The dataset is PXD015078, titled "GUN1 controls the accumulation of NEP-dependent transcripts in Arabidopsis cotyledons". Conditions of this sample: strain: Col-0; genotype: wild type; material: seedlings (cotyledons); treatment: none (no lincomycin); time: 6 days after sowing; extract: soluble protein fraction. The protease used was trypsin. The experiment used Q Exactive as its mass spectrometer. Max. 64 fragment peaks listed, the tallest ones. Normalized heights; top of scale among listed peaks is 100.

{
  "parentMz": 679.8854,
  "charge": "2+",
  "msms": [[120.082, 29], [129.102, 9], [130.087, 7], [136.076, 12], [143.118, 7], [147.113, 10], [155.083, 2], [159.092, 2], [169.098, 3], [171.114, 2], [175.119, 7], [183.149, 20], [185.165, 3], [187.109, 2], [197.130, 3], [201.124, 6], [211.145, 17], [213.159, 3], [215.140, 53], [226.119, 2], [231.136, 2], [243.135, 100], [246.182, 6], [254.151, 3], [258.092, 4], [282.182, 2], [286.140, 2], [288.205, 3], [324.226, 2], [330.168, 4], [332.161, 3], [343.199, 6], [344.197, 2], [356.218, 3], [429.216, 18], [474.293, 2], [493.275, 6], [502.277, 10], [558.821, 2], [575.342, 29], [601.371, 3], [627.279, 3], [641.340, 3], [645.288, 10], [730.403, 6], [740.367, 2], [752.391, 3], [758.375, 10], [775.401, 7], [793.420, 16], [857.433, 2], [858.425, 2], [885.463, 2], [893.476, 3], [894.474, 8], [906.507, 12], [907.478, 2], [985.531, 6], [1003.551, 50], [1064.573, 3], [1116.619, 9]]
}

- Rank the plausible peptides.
  IELPLW(diox)TDIVK
Probability correct: 0.90

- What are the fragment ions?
  129.102 y1-H2O | 130.087 y1-NH3 | 147.113 y1 | 159.092 immonium W | 183.149 int(LP-CO) | 185.165 int(IV-CO) | 211.145 int(LP) | 213.159 int(IV) | 215.140 a2 | 243.135 b2 | 246.182 y2 | 330.168 int(TDI) | 332.161 int(LW(diox)) | 356.218 b3 | 429.216 int(PLW(diox)) | 474.293 y4 | 493.275 y8-H2O++ | 502.277 y8++ | 558.821 y9++ | 575.342 y5 | 645.288 int(PLW(diox)TD) | 758.375 int(PLW(diox)TDI) | 775.401 y6-H2O | 793.420 y6 | 885.463 b7 | 906.507 y7 | 985.531 y8-H2O | 1003.551 y8

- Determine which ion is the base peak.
  Assignment for m/z 243.135: b2, i.e. the first 2 residues (IE), charge 1+.

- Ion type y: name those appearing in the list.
  y1, y2, y4, y5, y6, y7, y8 and y9.

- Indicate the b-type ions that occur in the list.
  b2, b3 and b7.

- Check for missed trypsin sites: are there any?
  No.